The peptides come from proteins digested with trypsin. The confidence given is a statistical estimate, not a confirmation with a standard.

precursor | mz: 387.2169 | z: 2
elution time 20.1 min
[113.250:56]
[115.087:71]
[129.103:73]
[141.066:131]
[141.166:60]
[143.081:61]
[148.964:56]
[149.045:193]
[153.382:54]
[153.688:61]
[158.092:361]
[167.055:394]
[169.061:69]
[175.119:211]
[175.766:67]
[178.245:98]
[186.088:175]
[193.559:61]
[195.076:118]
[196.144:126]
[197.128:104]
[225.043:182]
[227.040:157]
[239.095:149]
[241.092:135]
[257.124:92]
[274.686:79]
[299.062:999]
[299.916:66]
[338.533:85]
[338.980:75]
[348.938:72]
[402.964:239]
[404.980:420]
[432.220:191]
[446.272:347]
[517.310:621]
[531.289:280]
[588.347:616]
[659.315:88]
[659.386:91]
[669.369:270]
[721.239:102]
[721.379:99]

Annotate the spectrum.
y1 at 175.119; y4 at 446.272; y5 at 517.310; y6 at 588.347; y7 at 659.386; b2 at 186.088; b3 at 257.124; b2-17 at 169.061; a2 at 158.092

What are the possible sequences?
#1 NAAAGTLR, 99%

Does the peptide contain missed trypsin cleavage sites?
The peptide contains none.